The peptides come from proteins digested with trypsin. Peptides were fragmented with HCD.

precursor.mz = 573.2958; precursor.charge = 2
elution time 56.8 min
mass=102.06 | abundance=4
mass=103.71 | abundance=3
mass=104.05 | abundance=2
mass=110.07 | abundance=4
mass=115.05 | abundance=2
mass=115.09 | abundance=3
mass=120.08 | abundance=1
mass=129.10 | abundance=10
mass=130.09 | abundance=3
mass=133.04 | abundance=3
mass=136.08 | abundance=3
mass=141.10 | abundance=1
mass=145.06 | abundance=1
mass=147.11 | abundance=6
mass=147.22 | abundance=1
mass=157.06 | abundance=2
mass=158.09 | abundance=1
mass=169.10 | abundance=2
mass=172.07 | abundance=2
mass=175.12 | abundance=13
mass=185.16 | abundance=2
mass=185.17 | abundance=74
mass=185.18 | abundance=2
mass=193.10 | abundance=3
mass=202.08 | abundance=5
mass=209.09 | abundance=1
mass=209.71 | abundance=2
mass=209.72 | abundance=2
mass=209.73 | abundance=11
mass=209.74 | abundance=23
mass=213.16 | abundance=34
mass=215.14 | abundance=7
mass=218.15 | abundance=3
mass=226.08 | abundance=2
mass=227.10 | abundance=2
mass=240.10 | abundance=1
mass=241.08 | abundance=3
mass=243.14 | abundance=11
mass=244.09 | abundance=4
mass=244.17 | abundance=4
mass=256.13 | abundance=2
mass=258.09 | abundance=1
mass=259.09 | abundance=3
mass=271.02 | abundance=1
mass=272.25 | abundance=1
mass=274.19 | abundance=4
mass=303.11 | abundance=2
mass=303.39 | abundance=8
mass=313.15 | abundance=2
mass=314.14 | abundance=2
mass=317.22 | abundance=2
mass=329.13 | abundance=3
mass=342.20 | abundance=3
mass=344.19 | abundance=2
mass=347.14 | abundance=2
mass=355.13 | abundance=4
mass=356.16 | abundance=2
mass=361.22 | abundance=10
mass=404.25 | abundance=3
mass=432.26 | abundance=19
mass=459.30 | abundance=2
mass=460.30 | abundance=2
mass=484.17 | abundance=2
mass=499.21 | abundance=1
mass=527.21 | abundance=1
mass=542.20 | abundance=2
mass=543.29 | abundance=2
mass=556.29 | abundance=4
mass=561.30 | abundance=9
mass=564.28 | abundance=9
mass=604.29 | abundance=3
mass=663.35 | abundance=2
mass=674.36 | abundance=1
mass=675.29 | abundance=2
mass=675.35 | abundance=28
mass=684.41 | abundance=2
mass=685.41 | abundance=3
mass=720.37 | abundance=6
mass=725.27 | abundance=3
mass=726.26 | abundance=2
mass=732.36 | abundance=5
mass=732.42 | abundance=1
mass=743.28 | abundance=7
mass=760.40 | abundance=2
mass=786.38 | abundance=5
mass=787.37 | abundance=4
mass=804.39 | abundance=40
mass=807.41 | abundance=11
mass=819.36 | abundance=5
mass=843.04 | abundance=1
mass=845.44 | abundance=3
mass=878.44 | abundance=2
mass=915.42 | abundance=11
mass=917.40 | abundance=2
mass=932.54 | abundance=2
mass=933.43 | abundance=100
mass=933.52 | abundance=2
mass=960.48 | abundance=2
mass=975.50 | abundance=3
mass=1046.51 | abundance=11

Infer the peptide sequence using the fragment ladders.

Neutral precursor mass: 1144.577 Da, from m/z 573.2958 at charge 2+.

With water plus a proton (19.018) as the starting point, the y ladder from the C-terminus reads:
y1 175.12: +156.10 = R
y2 274.19: +99.07 = V
y3 361.22: +87.03 = S
y4 432.26: +71.04 = A
y5 561.30: +129.04 = E
y6 675.35: +114.05 = N
y7 804.39: +129.04 = E
y8 933.43: +129.04 = E
y9 1046.51: +113.08 = L/I
Gap between the last y ion and the whole peptide (MH+): 99.07 = V

In the b series, reading runs from the N-terminus and begins at a proton (1.007):
b2 213.16: +212.15 = maybe L/I + V; order not shown
b3 342.20: +129.04 = E

The peptide VLEENEASVR is the match, with a theoretical mass of 1144.572 Da. Telling L from I takes more than these masses.

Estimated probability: 99%
Identified fragments: 175.12: y1 +R, 274.19: y2 +V, 361.22: y3 +S, 432.26: y4 +A, 561.30: y5 +E, 675.35: y6 +N, 804.39: y7 +E, 933.43: y8 +E, 1046.51: y9 +L, 213.16: b2 +VL, 342.20: b3 +E, 158.09: y1-NH3, 344.19: y3-NH3, 543.29: y5-H2O, 786.38: y7-H2O, 787.37: y7-NH3, 915.42: y8-H2O, 185.17: a2, 215.14: int LE-CO, 226.08: int EN-H2O, 241.08: int EE-H2O, 243.14: int LE, 244.09: int EN, 259.09: int EE, 102.06: imm(E)
Another precursor seems to contribute: SNMGHSEPASGVC(+57.02)SVAK, charge 3, m/z 573.26; its peaks: 147.11: y1, 202.08: b2, 218.15: y2, 317.22: y3, 404.25: y4, 527.21: b5, 564.28: y5, 663.35: y6, 720.37: y7, 743.28: b7, 807.41: y8, 878.44: y9, 975.50: y10